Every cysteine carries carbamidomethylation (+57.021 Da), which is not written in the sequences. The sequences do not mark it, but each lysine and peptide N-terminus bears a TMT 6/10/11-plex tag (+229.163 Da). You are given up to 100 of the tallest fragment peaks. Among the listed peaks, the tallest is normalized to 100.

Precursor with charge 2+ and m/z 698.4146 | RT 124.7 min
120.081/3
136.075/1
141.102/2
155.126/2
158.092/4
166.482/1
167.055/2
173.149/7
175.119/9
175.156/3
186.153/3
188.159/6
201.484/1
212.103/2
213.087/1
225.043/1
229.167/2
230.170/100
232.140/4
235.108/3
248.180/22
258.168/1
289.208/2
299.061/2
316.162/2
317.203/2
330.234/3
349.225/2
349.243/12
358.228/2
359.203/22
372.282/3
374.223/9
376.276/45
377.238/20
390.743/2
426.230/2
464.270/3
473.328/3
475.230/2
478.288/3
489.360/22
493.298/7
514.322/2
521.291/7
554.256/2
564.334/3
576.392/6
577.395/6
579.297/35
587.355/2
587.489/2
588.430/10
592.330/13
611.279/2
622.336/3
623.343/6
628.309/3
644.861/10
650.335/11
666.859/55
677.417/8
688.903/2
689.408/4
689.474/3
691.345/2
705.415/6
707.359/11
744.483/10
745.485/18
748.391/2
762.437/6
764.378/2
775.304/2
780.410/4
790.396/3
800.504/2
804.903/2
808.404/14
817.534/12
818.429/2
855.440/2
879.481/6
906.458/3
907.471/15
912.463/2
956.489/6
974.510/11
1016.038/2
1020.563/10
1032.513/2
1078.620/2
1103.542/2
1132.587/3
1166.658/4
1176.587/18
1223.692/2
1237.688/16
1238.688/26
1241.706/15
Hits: {"FSDQTVIK": "firm, 99%"}
Modified residues: only the fixed ones | Chemical formula: C58[13C]8H108N12[15N]2O18 | Mass error: -2.1 ppm | Explained intensity: 42% | Bond coverage: 7 of 7 | Protein: GTPase IMAP family member 8 (GIMAP8, Q8ND71) | Species: Homo sapiens
Labelled peaks: 120.08 -> imm F, 230.17 -> tag ion, 349.24 -> a1, 376.28 -> y1, 377.24 -> b1, 464.27 -> b2, 489.36 -> y2, 579.30 -> b3, 588.43 -> y3, 689.41 -> p-H2O++, 689.47 -> y4, 707.36 -> b4, 780.41 -> a5, 790.40 -> b5-H2O, 800.50 -> y5-NH3, 808.40 -> b5, 817.53 -> y5, 879.48 -> a6, 907.47 -> b6, 1020.56 -> b7
Further peaks fit a co-eluting peptide: SGFEPASLK (2+, m/z 697.41): 374.22 -> b2, 521.29 -> b3, 576.39 -> y3, 650.34 -> b4, 744.48 -> y5, 818.43 -> b6

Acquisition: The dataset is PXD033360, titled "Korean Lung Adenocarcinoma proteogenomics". Organism(s): Homo sapiens. Conditions of this sample: material: lung tissue; clinical group: never-smoker lung adenocarcinoma without EGFR or ALK alteration; extract: tryptic peptides, high-pH reversed-phase fraction, global proteome; fraction: 5. Proteolysis: trypsin. Acquisition: HCD on Q Exactive.